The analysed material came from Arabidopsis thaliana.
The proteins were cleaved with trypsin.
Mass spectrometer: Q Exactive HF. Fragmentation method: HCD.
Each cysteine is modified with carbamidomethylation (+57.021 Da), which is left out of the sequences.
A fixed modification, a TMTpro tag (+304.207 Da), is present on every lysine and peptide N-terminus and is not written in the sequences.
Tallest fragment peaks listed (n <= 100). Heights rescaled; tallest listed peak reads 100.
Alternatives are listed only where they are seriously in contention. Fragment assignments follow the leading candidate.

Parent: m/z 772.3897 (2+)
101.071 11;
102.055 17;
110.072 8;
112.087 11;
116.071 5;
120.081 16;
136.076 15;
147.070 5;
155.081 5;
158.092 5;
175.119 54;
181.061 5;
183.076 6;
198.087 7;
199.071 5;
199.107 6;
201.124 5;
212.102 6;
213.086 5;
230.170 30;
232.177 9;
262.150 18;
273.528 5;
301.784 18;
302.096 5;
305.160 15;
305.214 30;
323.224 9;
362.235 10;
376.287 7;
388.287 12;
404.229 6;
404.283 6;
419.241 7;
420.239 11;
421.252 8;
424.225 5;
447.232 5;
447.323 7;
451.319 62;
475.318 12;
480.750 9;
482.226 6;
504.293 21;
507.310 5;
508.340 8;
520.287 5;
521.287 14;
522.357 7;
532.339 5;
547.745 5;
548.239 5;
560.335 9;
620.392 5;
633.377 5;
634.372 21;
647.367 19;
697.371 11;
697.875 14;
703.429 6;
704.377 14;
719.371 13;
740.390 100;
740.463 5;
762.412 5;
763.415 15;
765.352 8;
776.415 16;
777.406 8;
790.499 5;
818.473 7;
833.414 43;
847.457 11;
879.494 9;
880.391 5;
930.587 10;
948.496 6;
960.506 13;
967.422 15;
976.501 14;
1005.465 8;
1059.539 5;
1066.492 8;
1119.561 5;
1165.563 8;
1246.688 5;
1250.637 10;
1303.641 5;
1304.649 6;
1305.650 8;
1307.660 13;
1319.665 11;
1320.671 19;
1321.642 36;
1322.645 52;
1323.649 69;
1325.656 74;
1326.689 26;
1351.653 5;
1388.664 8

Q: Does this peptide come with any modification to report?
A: Yes - oxidation on M8.

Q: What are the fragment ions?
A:
- 102.06: imm E
- 112.09: imm R-NH3
- 120.08: imm F
- 158.09: y1-NH3
- 175.12: y1
- 305.16: y2-NH3
- 305.21: cleaved tag
- 362.24: b1
- 404.23: y3-NH3
- 421.25: y3
- 447.32: a2
- 475.32: b2
- 504.29: y4-CH4SO
- 532.34: b3
- 647.37: b4
- 704.38: y6-CH4SO
- 740.39: precursor-CH4SO++
- 776.42: b5
- 833.41: y7-CH4SO
- 847.46: b6
- 880.39: y7-NH3
- 948.50: a7
- 976.50: b7
- 1005.47: y9-CH4SO
- 1351.65: b10-H2O

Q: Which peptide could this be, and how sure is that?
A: GLGDEAEM[Oxidation]VFR
ID confidence: confident
Also possible: nothing close

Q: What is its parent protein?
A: Pentatricopeptide repeat-containing protein At1g74850, chloroplastic (PTAC2, Q9S7Q2), residues 261 to 271 (shared; other genes: 1).

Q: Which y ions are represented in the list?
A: y1 and y3.

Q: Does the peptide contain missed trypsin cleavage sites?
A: It has none.